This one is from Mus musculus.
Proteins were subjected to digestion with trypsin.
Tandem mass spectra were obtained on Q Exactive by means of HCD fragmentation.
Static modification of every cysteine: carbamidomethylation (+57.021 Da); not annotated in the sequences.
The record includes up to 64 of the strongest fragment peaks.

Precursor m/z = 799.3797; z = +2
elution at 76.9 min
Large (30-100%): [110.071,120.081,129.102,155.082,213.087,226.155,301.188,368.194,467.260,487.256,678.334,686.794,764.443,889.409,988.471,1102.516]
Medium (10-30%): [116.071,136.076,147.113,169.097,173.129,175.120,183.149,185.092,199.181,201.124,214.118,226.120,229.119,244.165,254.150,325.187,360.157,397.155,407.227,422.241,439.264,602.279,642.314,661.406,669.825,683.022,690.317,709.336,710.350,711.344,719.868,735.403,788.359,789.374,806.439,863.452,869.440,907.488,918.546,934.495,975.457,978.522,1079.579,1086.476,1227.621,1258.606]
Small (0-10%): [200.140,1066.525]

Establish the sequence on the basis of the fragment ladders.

The neutral mass calculated from the precursor m/z 799.3797 and charge 2+ is 1596.745 Da.

Beginning at water plus a proton (19.018), read the y ions from the C-terminus:
y1 147.113: +128.095 = K
y2 244.165: +97.052 = P
y3 301.188: +57.023 = G
y(n) 487.256: +186.068 = perhaps W, or A + D, or E + G (order unknown)
y(n) 602.279: +115.023 = D
y(n) 788.359: +186.080 = W
y(n) 889.409: +101.050 = T
y(n) 988.471: +99.062 = V
y(n) 1102.516: +114.045 = N
y(n) 1258.606: +156.090 = perhaps R, or G + V (order unknown)
MH+ minus the last y ion: 339.15 = an unassigned stretch

The b series is read from the N-terminus and starts from a proton (1.007):
b(n) 397.155: +396.148 = an unassigned stretch
b(n) 709.336: +312.181 = an unassigned stretch

Joining the ladders at b 397.155 and y 1258.606: 57.00 = G
Joining the ladders at b 397.155 and y 1102.516: 99.09 = V

The steps fix [gap 339.15]GVNVTWD[gap 186.068]GPK, where a mass stands for residues that they leave open.

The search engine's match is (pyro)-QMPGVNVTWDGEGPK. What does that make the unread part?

339.15 = (pyro)-QMP (calculated 339.125)
186.068 = GE (calculated 186.064)
The whole peptide comes to 1596.724 Da, against 1596.745 measured.

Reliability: confident
Peak assignments:
129.102  y1-H2O
147.113  y1
226.155  y2-H2O
244.165  y2
254.150  internal PGV
301.188  y3
368.194  internal PGVN
397.155  b4
467.260  internal PGVNV
487.256  y5
602.279  y6
669.825  y13-NH3^2
678.334  y13^2
709.336  b7
788.359  y7
889.409  y8
988.471  y9
1102.516  y10
1258.606  y12